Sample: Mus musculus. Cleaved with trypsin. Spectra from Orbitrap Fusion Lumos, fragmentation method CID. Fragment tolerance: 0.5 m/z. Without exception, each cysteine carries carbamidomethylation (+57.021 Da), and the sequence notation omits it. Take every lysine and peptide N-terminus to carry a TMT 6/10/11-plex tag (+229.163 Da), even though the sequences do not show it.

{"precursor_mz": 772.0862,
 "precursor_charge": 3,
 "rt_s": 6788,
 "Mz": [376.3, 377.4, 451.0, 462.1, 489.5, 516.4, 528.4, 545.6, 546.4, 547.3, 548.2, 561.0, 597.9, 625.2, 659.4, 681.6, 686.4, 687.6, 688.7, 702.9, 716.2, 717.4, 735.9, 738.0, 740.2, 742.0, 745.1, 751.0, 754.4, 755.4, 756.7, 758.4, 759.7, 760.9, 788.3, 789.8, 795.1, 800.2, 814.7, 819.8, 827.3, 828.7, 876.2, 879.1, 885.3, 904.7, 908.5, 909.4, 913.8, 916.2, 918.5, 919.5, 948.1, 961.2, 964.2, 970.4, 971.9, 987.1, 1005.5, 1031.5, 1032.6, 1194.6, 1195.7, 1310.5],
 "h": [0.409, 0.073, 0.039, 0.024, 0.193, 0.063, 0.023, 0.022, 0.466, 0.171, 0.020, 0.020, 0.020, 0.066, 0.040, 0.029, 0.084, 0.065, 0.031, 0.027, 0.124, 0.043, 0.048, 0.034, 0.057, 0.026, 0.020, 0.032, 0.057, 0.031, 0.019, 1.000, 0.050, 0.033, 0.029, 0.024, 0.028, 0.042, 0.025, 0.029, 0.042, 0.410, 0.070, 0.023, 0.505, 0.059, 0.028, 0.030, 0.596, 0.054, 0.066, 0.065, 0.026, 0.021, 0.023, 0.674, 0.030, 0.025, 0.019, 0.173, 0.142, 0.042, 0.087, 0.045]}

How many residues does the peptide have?
The peptide is 16 residues long.

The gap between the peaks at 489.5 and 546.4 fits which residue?
Difference 56.9, in line with glycine (G) (residue mass 57.0).

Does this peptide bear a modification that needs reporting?
No modification to report.

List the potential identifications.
{"IETITMIYDCEGLGLK": 0.99}

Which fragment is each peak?
m/z 376.3: y1
m/z 377.4: y1 isotope
m/z 489.5: y2
m/z 528.4: y3-H2O
m/z 546.4: y3
m/z 547.3: y3 isotope
m/z 659.4: y4
m/z 686.4: b4
m/z 828.7: b12²⁺
m/z 885.3: b13²⁺
m/z 913.8: b14²⁺
m/z 918.5: b6
m/z 970.4: b15²⁺
m/z 1005.5: y7
m/z 1031.5: b7
m/z 1032.6: b7 isotope
m/z 1194.6: b8

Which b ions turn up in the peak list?
b4, b6, b7, b8, b12, b13, b14 and b15.

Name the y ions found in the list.
y1, y2, y3, y4 and y7.

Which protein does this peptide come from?
SEC14-like protein 2 (Sec14l2, Q99J08), residues 146 to 161.